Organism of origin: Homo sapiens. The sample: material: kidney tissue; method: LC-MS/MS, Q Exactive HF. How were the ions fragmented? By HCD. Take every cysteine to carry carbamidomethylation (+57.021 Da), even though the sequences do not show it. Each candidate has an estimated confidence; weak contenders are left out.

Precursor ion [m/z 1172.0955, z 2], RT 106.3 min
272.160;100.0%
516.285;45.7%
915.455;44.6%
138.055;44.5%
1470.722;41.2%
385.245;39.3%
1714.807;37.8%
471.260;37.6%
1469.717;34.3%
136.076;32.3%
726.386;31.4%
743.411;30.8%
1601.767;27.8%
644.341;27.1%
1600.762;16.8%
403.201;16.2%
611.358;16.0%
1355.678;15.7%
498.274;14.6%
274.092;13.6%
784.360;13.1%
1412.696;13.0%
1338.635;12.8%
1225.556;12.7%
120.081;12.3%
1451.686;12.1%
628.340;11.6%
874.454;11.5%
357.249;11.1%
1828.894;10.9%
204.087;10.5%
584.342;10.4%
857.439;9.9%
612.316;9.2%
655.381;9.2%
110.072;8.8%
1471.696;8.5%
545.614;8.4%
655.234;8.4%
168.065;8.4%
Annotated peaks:
| m/z | ion |
|---|---|
| 644.341 | y5+ |
| 915.455 | y8+ |
| 1355.678 | y12+ |
| 1412.696 | y13+ |
| 1469.717 | y14+ |
| 1714.807 | y16+ |
| 272.160 | b3+ |
| 385.245 | b4+ |
| 516.285 | b5+ |
| 743.411 | b7+ |
| 874.454 | b8+ |
| 1600.762 | b16+ |
| 498.274 | b5-H2O+ |
| 611.358 | b6-H2O+ |
| 726.386 | b7-NH3+ |
| 357.249 | a4+ |
| 110.072 | H immonium |
| 120.081 | F immonium |
| 1470.722 | y14+ M+1 |
| 1601.767 | b16+ M+1 |
Peptide call: TGILMLNMGGPETLGDVHDFLL
P(correct): 99%
Modified residues: none | Formula: C104H167N25O32S2 | Share of listed intensity explained: 66% | Organism: Homo sapiens | Precursor neutral mass: 2342.176 Da | Residues whose order the peaks leave open: T1-I3, P11-L14, G15-D16, H18-L22